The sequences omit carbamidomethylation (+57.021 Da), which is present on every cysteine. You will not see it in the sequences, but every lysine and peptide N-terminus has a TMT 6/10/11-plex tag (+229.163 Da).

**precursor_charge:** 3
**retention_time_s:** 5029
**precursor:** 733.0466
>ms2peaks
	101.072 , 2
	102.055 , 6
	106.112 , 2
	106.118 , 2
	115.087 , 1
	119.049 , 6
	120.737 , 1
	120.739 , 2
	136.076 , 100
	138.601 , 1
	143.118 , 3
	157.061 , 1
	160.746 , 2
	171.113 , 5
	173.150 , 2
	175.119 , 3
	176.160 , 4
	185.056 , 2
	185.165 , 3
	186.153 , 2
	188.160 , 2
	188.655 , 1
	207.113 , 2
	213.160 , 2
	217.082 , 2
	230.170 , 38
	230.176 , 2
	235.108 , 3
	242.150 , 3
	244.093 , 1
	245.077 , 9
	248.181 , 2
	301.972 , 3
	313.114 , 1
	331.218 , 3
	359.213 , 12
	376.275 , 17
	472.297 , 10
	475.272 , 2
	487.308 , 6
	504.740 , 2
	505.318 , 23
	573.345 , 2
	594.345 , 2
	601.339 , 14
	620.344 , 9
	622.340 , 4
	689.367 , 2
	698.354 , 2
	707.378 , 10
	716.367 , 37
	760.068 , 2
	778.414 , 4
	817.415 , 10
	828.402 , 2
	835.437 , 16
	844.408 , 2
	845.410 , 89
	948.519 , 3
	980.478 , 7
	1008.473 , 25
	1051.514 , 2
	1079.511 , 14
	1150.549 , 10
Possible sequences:
1. ELEDEYAAVLGASDEK	99%
Mods: only the fixed ones
Mass error: -1.1 ppm
Protein: LD24839p (Dmel\CG15141, Q9VJE3)
Protein's organism: Drosophila melanogaster
Observed mass: 2196.118 Da
Residues whose order the peaks leave open: none
Fragment ions:
* 102.06 = imm(E)
* 136.08 = imm(Y)
* 143.12 = int(AV-CO)
* 171.11 = int(AV)
* 185.17 = int(VL-CO)
* 207.11 = int(YA-CO)
* 213.16 = int(VL)
* 217.08 = int(ED-CO)
* 230.17 = intact tag
* 235.11 = int(YA)
* 242.15 = int(AAV)
* 245.08 = int(ED)
* 331.22 = a1
* 359.21 = b1
* 376.28 = y1
* 472.30 = b2
* 487.31 = y2-H2O
* 505.32 = y2
* 573.35 = a3
* 601.34 = b3
* 620.34 = y3
* 689.37 = y4-H2O
* 698.35 = b4-H2O
* 707.38 = y4
* 716.37 = b4
* 778.41 = y5
* 817.42 = a5
* 835.44 = y6
* 845.41 = b5
* 948.52 = y7
* 980.48 = a6
* 1008.47 = b6
* 1051.51 = a7
* 1079.51 = b7
* 1150.55 = b8

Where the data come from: The sample is from Drosophila melanogaster. Digestion: trypsin. Fragmentation: HCD.